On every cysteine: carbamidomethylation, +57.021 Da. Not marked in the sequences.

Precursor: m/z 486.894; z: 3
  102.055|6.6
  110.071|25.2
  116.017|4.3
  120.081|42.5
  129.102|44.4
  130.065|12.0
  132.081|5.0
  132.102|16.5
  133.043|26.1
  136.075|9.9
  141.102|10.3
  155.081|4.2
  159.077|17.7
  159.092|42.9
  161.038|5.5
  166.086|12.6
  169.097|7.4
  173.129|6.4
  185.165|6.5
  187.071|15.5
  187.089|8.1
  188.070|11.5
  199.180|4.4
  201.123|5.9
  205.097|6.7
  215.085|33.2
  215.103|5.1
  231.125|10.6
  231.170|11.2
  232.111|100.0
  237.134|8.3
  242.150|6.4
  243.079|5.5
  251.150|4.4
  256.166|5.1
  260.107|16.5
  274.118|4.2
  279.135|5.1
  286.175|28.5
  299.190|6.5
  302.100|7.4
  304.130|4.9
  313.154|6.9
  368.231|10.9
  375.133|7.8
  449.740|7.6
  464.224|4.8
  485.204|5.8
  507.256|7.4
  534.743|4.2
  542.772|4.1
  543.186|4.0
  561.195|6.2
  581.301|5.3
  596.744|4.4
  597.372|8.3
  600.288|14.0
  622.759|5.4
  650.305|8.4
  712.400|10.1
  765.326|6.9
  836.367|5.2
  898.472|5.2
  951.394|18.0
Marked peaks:
132.102	y1+ +L
231.170	y2+ +V
368.231	y3+ +H
597.372	y5+ +TK
299.190	y5++
712.400	y6+ +D
898.472	y7+ +W
449.740	y7++
507.256	y8++ +D
542.772	y9++ +A
600.288	y10++ +D
260.107	b2+ +CV
375.133	b3+ +D
561.195	b5+ +AD
543.186	b5-H2O+
133.043	a1+
232.111	a2+
159.077	internal DA-CO
187.071	internal DA
215.103	internal VD
237.134	internal HV
302.100	internal DAD
110.071	immonium H
159.092	immonium W
Best candidate: CVDADWDTKHVL (0.99)
PTMs: only the fixed ones | Monoisotopic mass: 1457.6609 Da | Intensity explained: 49% | Backbone bonds with an ion: 9 of 11 | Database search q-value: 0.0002 | Source protein: Eukaryotic translation initiation factor 3 subunit I (EIF3I, Q13347) | Location: 57-68 | Measured neutral mass: 1457.660 Da

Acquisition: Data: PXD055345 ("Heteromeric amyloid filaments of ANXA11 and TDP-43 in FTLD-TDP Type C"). Organism of origin: Homo sapiens. Sample details: material: prefrontal cortex, sarkosyl-insoluble filament extract; clinical group: FTLD-TDP type C; extract: sarkosyl-insoluble, chymotrypsin digest; fraction: 2. The peptides come from proteins digested with chymotrypsin. Instrument and fragmentation method: Q Exactive Plus, HCD.